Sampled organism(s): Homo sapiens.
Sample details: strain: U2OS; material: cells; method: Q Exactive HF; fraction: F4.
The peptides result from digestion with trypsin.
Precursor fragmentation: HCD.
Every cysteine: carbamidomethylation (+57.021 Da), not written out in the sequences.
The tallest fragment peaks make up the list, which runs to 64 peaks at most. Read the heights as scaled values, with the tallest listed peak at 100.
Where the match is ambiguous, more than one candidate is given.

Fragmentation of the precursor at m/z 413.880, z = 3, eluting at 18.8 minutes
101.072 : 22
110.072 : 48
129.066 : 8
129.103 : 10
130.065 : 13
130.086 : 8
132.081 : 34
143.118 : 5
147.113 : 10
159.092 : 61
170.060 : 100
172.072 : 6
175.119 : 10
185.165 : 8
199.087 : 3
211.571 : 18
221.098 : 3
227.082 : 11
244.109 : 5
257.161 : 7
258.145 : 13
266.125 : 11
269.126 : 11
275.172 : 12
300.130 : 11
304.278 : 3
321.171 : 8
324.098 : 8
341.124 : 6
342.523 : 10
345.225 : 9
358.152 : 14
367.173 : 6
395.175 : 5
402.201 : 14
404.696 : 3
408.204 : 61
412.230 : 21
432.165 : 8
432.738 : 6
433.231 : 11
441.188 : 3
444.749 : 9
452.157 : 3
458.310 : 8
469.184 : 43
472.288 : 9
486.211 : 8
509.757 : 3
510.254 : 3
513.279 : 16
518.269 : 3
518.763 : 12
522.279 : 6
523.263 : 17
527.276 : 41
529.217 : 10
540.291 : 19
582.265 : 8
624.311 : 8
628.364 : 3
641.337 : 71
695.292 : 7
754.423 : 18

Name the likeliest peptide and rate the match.
WGNQLTQHQK
Confidence: 0.99
Not ruled out: none found

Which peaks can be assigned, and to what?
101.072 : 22 [immonium Q]
110.072 : 48 [immonium H]
129.066 : 8 [none]
129.103 : 10 [y1-H2O]
130.065 : 13 [none]
130.086 : 8 [y1-NH3]
132.081 : 34 [none]
143.118 : 5 [none]
147.113 : 10 [y1]
159.092 : 61 [immonium W]
170.060 : 100 [none]
172.072 : 6 [int GN]
175.119 : 10 [none]
185.165 : 8 [none]
199.087 : 3 [none]
211.571 : 18 [none]
221.098 : 3 [none]
227.082 : 11 [none]
244.109 : 5 [b2]
257.161 : 7 [y2-H2O]
258.145 : 13 [y2-NH3]
266.125 : 11 [int QH]
269.126 : 11 [none]
275.172 : 12 [y2]
300.130 : 11 [int GNQ]
304.278 : 3 [none]
321.171 : 8 [y5^2]
324.098 : 8 [none]
341.124 : 6 [b3-NH3]
342.523 : 10 [none]
345.225 : 9 [none]
358.152 : 14 [b3]
367.173 : 6 [int TQH]
395.175 : 5 [none]
402.201 : 14 [none]
404.696 : 3 [none]
408.204 : 61 [p-NH3^3]
412.230 : 21 [y3]
432.165 : 8 [none]
432.738 : 6 [y7-H2O^2]
433.231 : 11 [y7-NH3^2]
441.188 : 3 [none]
444.749 : 9 [none]
452.157 : 3 [none]
458.310 : 8 [none]
469.184 : 43 [b4-NH3]
472.288 : 9 [none]
486.211 : 8 [b4]
509.757 : 3 [none]
510.254 : 3 [none]
513.279 : 16 [none]
518.269 : 3 [y9-H2O^2]
518.763 : 12 [y9-NH3^2]
522.279 : 6 [y4-H2O]
523.263 : 17 [y4-NH3]
527.276 : 41 [y9^2]
529.217 : 10 [none]
540.291 : 19 [y4]
582.265 : 8 [b5-NH3]
624.311 : 8 [y5-NH3]
628.364 : 3 [none]
641.337 : 71 [y5]
695.292 : 7 [none]
754.423 : 18 [y6]